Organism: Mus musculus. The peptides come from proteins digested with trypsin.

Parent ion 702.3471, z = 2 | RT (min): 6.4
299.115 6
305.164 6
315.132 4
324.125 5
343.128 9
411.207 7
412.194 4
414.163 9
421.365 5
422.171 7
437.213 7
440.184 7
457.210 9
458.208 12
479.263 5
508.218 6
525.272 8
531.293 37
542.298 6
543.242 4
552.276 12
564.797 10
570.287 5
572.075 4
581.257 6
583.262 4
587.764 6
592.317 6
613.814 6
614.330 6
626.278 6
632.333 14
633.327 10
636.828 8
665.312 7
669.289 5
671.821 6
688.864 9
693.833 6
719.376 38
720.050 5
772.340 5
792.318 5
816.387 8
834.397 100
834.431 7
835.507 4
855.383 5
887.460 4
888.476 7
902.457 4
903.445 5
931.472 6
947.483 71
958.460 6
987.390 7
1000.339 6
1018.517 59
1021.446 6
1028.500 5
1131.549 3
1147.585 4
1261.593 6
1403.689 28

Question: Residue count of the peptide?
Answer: The peptide has 14 residues.

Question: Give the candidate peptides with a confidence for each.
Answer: AADQALDSTGGIER
Est. probability: 99%

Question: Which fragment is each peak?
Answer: 315.132 (int(ADQ)) | 440.184 (b5-17) | 457.210 (b5) | 531.293 (y5) | 542.298 (a6) | 552.276 (b6-18) | 564.797 (y11-18^2) | 570.287 (b6) | 614.330 (y6-18) | 632.333 (y6) | 693.833 (p-17^2) | 719.376 (y7) | 772.340 (b8) | 816.387 (y8-18) | 834.397 (y8) | 855.383 (b9-18) | 947.483 (y9) | 1018.517 (y10) | 1261.593 (y12)